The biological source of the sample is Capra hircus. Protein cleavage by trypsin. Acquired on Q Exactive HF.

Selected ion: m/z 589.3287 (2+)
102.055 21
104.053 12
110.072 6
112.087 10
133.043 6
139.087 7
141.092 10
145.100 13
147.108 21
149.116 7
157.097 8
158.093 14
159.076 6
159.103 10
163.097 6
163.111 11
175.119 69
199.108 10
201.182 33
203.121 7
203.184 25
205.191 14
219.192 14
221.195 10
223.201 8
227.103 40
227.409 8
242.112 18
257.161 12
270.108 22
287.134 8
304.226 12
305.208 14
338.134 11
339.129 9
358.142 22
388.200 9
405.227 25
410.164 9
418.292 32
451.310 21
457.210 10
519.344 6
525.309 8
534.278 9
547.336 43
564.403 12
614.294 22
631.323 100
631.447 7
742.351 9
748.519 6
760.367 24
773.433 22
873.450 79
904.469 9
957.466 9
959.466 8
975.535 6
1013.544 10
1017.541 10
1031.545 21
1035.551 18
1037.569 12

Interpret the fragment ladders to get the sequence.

Precursor neutral mass is 1176.643 Da (m/z 589.3287, charge state 2+).

y series read C-terminus first; origin at water plus a proton (19.018):
y1 175.119: +156.101 = R
y3 405.227: +230.108 = possibly E + T, or M + V (order not shown)
y4 534.278: +129.051 = E
y5 631.323: +97.045 = P
y6 760.367: +129.044 = E
From the last y ion to the whole peptide (MH+): 417.28 = L/I with the terminal +304.21

The b ions, taken from the N-terminus, build up from a proton (1.007):
b1 418.292: +417.285 = L/I with the terminal +304.21
b2 547.336: +129.044 = E
b4 773.433: +226.097 = possibly E + P (order not shown)
b5 904.469: +131.036 = M
Last b -> MH+ - H2O (whole peptide): 255.17 = possibly R + V (order not shown)

Across the two ladders, b 904.469 to the complement of y 175.119: 99.07 = V

Matched to (+304.21)-LEPEMVR, 1176.648 Da calc. The steps do not tell L from I, so the letters chosen there are not shown by the ladders.

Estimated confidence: 0.99
Matched peaks: 175.119 = y1, 405.227 = y3, 534.278 = y4, 631.323 = y5, 760.367 = y6, 418.292 = b1, 547.336 = b2, 773.433 = b4, 904.469 = b5, 158.093 = y1-NH3, 257.161 = y2-NH3, 388.200 = y3-NH3, 614.294 = y5-NH3, 742.351 = y6-H2O, 519.344 = a2, 358.142 = PEM internal, 457.210 = PEMV internal, 102.055 = imm(E), 104.053 = imm(M), 112.087 = imm(R-NH3)